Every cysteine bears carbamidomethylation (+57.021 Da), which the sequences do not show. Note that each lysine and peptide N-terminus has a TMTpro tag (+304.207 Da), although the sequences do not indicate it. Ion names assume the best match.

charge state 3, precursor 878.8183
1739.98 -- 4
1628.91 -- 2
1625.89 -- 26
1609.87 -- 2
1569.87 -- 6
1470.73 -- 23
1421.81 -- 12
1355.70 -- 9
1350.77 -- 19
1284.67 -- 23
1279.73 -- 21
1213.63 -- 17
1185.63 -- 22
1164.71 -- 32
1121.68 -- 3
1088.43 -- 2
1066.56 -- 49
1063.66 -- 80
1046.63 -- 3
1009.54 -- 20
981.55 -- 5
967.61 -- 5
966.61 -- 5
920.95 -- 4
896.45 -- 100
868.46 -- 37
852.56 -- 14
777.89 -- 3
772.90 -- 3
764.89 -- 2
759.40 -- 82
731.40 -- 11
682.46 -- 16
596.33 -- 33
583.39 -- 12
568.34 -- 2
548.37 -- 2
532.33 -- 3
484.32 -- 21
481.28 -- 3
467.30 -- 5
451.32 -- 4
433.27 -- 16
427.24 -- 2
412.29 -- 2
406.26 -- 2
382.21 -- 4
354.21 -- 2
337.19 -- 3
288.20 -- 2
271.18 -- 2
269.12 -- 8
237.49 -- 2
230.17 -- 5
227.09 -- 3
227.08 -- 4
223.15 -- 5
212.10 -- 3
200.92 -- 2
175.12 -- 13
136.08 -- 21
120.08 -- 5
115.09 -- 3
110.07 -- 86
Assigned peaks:
y1 +R	175.12
y2 +I	288.20
y4 +PV	484.32
y5 +V	583.39
y6 +V	682.46
y8 +GL	852.56
y9 +N	966.61
y10 +P	1063.66
y10^2	532.33
y11 +T	1164.71
y12 +D	1279.73
y13 +A	1350.77
y14 +A	1421.81
y16 +GF	1625.89
b1 +Q	433.27
b2 +Y	596.33
b3 +Y	759.40
b4 +H	896.45
b5 +I	1009.54
b6 +G	1066.56
b7 +F	1213.63
b8 +A	1284.67
b9 +A	1355.70
b10 +D	1470.73
y2-17	271.18
y4-17	467.30
y10-17	1046.63
a2	568.34
a3	731.40
a4	868.46
a5	981.55
a7	1185.63
int(PN)	212.10
int(PNG)	269.12
int(PNGL)	382.21
int(PNGLV)	481.28
immonium H	110.07
immonium F	120.08
immonium Y	136.08
y9 M+1	967.61
Top candidate: QYYHIGFAADTPNGLVVPVIR - 0.99
Observed mass: 2633.433 Da
Order not shown by the fragments: G14-L15, P18-V19

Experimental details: Peptides were produced with trypsin as the protease. Spectra were acquired on Orbitrap Exploris 480. Charge deconvolution was applied to those fragments whose charge was readable.